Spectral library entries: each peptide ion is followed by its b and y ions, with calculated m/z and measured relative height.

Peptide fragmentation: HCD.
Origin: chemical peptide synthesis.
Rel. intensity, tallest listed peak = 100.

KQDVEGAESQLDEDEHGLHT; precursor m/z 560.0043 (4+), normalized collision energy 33
120.066 | 100 (y1)
129.066 | 17 (y2²⁺)
257.124 | 31 (y2)
257.161 | 6 (b2)
282.648 | 3 (y5²⁺)
300.653 | 6 (b5²⁺)
329.164 | 9 (b6²⁺)
347.169 | 9 (y6²⁺)
364.682 | 3 (b7²⁺)
372.188 | 14 (b3)
404.683 | 9 (y7²⁺)
427.230 | 17 (y4)
429.204 | 6 (b8²⁺)
469.204 | 20 (y8²⁺)
471.256 | 29 (b4)
472.720 | 6 (b9²⁺)
526.718 | 60 (y9²⁺)
564.289 | 17 (y5)
583.260 | 71 (y10²⁺)
647.289 | 9 (y11²⁺)
657.320 | 54 (b6)
690.805 | 29 (y12²⁺)
693.331 | 9 (y6)
728.357 | 46 (b7)
755.326 | 6 (y13²⁺)
808.358 | 9 (y7)
857.400 | 20 (b8)
937.401 | 6 (y8)
944.432 | 3 (b9)
1052.428 | 14 (y9)
1165.512 | 6 (y10)

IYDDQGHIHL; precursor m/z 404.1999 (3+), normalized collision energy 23
132.102 | 2 (y1)
269.161 | 7 (y2)
277.155 | 4 (b2)
352.696 | 5 (y6²⁺)
382.245 | 4 (y3)
410.209 | 12 (y7²⁺)
467.723 | 52 (y8²⁺)
519.304 | 3 (y4)
540.249 | 7 (b9²⁺)
549.254 | 100 (y9²⁺)
576.325 | 13 (y5)
704.384 | 3 (y6)
819.411 | 8 (y7)
829.348 | 2 (b7)
934.438 | 5 (y8)

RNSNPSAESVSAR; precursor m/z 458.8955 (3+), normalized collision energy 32
175.119 | 12 (y1)
236.617 | 5 (b4²⁺)
246.156 | 4 (y2)
271.151 | 3 (b2)
285.143 | 2 (b5²⁺)
328.659 | 3 (b6²⁺)
333.188 | 31 (y3)
358.183 | 7 (b3)
364.178 | 1 (b7²⁺)
428.699 | 1 (b8²⁺)
432.257 | 18 (y4)
452.230 | 3 (y9²⁺)
472.226 | 100 (b4)
519.289 | 54 (y5)
648.331 | 44 (y6)
656.311 | 13 (b6)
719.368 | 55 (y7)
727.348 | 14 (b7)
806.400 | 12 (y8)
856.391 | 4 (b8)
903.453 | 2 (y9)
943.423 | 2 (b9)

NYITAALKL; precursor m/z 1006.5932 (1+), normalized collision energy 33
260.197 | 53 (y2)
278.114 | 98 (b2)
373.281 | 16 (y3)
391.198 | 94 (b3)
444.318 | 28 (y4)
492.245 | 35 (b4)
515.355 | 29 (y5)
563.282 | 35 (b5)
616.403 | 37 (y6)
634.320 | 100 (b6)
747.404 | 25 (b7)